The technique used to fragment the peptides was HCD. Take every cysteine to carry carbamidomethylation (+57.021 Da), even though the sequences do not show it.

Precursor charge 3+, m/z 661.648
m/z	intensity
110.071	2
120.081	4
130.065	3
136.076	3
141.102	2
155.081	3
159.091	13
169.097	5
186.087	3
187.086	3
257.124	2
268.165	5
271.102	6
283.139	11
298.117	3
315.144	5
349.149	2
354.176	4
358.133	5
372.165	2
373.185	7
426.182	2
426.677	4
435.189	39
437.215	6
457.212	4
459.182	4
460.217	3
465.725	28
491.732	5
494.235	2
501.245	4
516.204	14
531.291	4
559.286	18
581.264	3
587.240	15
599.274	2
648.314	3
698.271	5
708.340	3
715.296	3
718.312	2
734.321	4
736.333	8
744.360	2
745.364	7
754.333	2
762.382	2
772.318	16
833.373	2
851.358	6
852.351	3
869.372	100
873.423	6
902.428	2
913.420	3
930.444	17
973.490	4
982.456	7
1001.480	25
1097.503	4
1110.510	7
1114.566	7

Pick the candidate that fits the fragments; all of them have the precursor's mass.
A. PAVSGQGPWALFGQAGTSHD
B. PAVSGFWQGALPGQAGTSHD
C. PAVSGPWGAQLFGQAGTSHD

B, namely PAVSGFWQGALPGQAGTSHD. Compare the matched b and y ions: 9 for A, 20 for B and 9 for C.

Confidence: very strong, 99%
Assignments: Imm-H at 110.071, Imm-F at 120.081, a_2 at 141.102, int(PG) at 155.081, Imm-W at 159.091, b_2 at 169.097, int(QG) at 186.087, int(QGA) at 257.124, b_3 at 268.165, y_2 at 271.102, int(PGQ) at 283.139, int(WQ) at 315.144, y_7-H2O^2 at 349.149, int(PGQA) at 354.176, y_3 at 358.133, int(WQG) at 372.165, y_9-H2O^2 at 426.182, y_9-NH3^2 at 426.677, y_9^2 at 435.189, y_4 at 459.182, y_10^2 at 491.732, y_5 at 516.204, a_6 at 531.291, b_6 at 559.286, y_6 at 587.240, y_7-NH3 at 698.271, y_7 at 715.296, b_7 at 745.364, y_8 at 772.318, y_9-H2O at 851.358, y_9-NH3 at 852.351, y_9 at 869.372, b_8 at 873.423, b_9-NH3 at 913.420, b_9 at 930.444, a_10 at 973.490, y_10 at 982.456, b_10 at 1001.480, y_12 at 1110.510, b_11 at 1114.566